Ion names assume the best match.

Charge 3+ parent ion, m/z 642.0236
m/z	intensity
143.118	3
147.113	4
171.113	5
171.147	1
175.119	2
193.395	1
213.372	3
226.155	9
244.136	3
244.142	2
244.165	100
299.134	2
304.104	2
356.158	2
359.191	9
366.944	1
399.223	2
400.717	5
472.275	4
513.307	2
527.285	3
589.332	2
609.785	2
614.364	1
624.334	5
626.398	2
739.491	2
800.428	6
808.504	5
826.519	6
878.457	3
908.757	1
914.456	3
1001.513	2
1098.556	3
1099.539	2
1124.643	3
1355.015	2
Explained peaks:
147.11  y1 +K
589.33  y6
800.43  y8 +PN
400.72  y8(2+)
914.46  y9 +N
1001.51  y10 +S
1098.56  y11 +P
513.31  b4
626.40  b5 +I
739.49  b6 +L
826.52  b7 +S
1124.64  b10 +PSN
808.50  b7-18
299.13  PSN internal
Likeliest peptide: RKVEILSPSNPNASGVQK [99%]
Molecular formula: C82H142N26O27 | Share of listed intensity explained: 22% | Bonds covered: 9 of 17 | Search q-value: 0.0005 | Measured neutral mass: 1923.049 Da

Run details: The material is from Maribacter sp. MAR_2009_72. Recorded for this sample: strain: MAR_2009_72 (DSM 29384); material: cells; medium: HaHa_100V with 0.3 g/L casamino acids; treatment: galactose; dose: 2 g/L; time: harvest at OD600 0.25. Protease: trypsin. Recorded with HCD fragmentation (instrument: Q Exactive HF).